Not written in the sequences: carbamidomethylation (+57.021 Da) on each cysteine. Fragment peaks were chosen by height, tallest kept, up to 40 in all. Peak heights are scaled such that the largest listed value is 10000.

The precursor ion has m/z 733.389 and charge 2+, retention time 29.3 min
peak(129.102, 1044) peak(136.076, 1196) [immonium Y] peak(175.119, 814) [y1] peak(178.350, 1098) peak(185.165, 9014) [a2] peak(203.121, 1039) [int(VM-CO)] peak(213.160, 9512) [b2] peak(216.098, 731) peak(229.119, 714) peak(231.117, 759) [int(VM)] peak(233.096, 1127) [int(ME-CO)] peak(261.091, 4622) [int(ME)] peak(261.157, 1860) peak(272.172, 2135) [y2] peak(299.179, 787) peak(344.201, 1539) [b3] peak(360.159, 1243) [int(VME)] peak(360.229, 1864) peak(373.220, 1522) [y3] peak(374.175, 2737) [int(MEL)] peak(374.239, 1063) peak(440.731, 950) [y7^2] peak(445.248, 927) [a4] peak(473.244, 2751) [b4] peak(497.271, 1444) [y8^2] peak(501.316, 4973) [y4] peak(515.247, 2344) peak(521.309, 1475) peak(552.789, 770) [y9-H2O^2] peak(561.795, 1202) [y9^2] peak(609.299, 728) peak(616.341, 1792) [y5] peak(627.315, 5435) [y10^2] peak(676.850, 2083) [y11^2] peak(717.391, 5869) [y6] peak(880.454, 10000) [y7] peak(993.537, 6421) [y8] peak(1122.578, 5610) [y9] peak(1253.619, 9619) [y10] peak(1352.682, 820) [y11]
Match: IVMELYTDKTPR
Certainty: high, 99%
Not ruled out: none
Elemental formula: C65H108N16O20S
Explained intensity: 88%
Precursor neutral mass: 1464.763 Da

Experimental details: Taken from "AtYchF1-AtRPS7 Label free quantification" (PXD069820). The sample under study is from Arabidopsis thaliana. Sample details: material: whole seedlings; time: 11 days old. The digestion used trypsin. Fragmentation: HCD; instrument: Orbitrap Fusion Lumos.